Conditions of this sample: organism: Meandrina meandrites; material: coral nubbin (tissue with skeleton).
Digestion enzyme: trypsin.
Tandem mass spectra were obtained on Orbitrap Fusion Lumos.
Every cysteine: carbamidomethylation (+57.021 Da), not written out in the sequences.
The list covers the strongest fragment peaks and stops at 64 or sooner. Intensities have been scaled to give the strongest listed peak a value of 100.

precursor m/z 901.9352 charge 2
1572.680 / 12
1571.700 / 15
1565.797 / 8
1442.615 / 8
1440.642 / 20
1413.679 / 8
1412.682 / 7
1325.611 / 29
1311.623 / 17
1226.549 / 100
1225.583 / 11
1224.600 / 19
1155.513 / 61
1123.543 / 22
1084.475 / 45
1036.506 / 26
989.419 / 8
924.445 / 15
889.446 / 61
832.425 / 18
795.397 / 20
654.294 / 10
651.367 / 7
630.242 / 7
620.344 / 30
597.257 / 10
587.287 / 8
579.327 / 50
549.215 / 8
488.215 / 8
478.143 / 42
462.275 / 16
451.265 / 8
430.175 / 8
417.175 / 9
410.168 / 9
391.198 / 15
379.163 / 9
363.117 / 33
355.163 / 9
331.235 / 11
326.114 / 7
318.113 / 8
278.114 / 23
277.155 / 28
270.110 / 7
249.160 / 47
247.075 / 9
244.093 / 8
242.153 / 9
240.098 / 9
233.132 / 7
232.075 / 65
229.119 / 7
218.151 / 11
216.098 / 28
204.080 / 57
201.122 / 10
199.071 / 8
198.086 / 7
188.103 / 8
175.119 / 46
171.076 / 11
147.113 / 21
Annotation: no ion series assigned
Top hit: no reliable match
Measured neutral mass: 1801.856 Da